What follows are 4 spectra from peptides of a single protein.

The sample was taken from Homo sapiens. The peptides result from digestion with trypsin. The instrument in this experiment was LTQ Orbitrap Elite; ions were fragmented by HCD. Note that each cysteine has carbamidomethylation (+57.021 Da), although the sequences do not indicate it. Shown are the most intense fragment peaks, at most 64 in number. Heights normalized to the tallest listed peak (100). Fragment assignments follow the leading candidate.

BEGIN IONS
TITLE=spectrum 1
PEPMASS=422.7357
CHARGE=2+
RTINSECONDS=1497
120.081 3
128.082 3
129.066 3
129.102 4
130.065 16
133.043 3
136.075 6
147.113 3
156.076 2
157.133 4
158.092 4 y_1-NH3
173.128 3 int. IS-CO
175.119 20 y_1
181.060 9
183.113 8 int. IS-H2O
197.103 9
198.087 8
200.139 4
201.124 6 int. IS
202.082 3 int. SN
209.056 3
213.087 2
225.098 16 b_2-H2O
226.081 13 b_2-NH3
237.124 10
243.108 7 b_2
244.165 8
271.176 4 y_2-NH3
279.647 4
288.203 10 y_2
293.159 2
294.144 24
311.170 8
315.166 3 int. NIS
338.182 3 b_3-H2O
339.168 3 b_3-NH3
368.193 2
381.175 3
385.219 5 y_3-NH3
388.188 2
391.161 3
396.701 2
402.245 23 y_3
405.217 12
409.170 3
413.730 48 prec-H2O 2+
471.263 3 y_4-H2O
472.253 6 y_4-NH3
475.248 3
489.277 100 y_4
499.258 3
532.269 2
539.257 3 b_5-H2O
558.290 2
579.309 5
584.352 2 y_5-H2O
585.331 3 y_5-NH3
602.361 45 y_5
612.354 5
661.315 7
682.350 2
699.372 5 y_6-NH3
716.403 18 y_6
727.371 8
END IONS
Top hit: QNISNLR
Confidence in the match: 99%
Also possible: none

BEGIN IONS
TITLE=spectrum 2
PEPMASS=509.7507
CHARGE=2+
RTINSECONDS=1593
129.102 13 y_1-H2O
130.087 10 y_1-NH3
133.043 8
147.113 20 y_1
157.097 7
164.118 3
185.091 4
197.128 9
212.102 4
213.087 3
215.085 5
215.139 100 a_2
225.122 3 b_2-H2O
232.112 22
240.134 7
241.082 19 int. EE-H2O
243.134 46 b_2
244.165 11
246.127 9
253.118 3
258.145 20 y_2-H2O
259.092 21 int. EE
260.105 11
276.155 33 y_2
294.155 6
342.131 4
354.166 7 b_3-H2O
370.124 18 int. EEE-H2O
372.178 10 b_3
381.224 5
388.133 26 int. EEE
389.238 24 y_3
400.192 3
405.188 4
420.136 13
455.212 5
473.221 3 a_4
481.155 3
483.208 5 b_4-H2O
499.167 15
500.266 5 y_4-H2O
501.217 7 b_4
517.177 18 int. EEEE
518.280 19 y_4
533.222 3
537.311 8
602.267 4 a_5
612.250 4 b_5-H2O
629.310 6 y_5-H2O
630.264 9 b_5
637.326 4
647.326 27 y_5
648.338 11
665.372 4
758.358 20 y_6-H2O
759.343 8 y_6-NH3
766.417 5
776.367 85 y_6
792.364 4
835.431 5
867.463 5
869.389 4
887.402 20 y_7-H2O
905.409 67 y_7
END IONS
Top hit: LEEEEIEK
Confidence in the match: 99%
Also possible: none

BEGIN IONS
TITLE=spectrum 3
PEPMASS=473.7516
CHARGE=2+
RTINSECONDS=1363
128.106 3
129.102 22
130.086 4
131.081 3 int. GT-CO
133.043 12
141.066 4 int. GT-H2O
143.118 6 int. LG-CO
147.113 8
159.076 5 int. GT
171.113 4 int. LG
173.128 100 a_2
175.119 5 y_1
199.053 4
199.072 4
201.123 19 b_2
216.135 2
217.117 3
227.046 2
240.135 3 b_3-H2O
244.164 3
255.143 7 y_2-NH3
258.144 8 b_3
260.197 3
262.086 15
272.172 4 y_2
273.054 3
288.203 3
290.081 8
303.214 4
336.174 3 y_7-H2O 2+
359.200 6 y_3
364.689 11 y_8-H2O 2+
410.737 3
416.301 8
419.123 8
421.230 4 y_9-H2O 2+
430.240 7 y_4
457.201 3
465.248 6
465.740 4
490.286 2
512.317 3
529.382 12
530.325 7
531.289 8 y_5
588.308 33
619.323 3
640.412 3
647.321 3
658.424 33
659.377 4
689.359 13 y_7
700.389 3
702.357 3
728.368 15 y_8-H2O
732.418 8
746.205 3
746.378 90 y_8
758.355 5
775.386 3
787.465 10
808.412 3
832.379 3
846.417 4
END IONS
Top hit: SLGTGTASPR
Confidence in the match: 99%
Also possible: none

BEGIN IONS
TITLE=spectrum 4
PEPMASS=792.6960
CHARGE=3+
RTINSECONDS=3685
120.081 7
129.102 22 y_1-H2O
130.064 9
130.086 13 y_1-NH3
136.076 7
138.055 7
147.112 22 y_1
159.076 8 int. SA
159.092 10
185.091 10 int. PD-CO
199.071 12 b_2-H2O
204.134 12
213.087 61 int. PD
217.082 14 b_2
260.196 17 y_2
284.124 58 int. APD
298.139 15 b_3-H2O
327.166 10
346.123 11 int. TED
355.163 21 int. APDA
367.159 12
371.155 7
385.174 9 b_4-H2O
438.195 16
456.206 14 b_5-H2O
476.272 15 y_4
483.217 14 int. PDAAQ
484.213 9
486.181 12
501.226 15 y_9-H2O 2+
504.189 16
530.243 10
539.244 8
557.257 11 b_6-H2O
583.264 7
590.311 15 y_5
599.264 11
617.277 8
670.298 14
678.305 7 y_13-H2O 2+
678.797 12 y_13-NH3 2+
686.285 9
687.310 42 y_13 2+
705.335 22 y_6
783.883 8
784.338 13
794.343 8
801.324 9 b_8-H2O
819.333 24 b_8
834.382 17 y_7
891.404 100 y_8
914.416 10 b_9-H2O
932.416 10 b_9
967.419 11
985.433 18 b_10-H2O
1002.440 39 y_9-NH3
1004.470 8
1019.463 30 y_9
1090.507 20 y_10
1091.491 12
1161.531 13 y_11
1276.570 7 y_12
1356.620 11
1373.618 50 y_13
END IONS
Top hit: ESVSATEDLAPDAAQGEDNSEIK
Confidence in the match: 99%
Also possible: none

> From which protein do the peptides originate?
Bridging integrator 2 (BIN2, Q9UBW5).

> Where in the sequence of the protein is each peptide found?
QNISNLR (211-217), ESVSATEDLAPDAAQGEDNSEIK (291-313), LEEEEIEK (316-323), SLGTGTASPR (451-460).

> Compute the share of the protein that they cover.
They cover 48 of 565 residues (8%).